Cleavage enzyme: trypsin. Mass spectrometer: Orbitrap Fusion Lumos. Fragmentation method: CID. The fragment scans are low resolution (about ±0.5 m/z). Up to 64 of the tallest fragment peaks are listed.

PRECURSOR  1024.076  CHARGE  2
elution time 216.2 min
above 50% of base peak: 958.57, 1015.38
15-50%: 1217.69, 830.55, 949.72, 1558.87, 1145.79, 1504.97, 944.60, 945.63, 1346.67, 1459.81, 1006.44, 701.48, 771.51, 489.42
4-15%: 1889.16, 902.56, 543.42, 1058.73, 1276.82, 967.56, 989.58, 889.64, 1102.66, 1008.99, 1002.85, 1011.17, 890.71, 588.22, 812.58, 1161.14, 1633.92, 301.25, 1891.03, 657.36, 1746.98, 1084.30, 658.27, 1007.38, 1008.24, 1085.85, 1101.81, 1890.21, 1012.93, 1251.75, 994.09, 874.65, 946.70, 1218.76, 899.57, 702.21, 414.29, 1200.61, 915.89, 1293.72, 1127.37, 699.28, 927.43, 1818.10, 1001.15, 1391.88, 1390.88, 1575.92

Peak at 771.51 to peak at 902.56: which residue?
Subtraction gives 131.05, which matches the residue mass of methionine (M) (131.04).

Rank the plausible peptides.
* (tmt)-ALENNMSLDEIVK(tmt)L	almost certain

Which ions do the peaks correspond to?
b1 at 301.25; b2 at 414.29; y2 at 489.42; b3 at 543.42; b4 at 657.36; y4 at 701.48; b5 at 771.51; y5-H2O at 812.58; y5 at 830.55; b6 at 902.56; y6 at 945.63; y6 isotope at 946.70; b13-H2O^2+ at 949.72; b13^2+ at 958.57; b7 at 989.58; precursor-H2O^2+ at 1015.38; y7 at 1058.73; b8 at 1102.66; y8 at 1145.79; b9-NH3 at 1200.61; b9 at 1217.69; b9 isotope at 1218.76; y9 at 1276.82; b10 at 1346.67; y10 at 1390.88; y10 isotope at 1391.88; b11 at 1459.81; y11 at 1504.97; b12 at 1558.87; y12 at 1633.92; y13 at 1746.98

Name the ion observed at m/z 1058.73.
For m/z 1058.73, the assignment is y7: the last 7 residues (LDEIVKL), charge 1+.

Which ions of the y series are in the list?
y2, y4, y5, y6, y7, y8, y9, y10, y11, y12 and y13.

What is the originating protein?
Carbamoyl-phosphate synthase [ammonia], mitochondrial (Cps1, P07756), residues 857 to 870.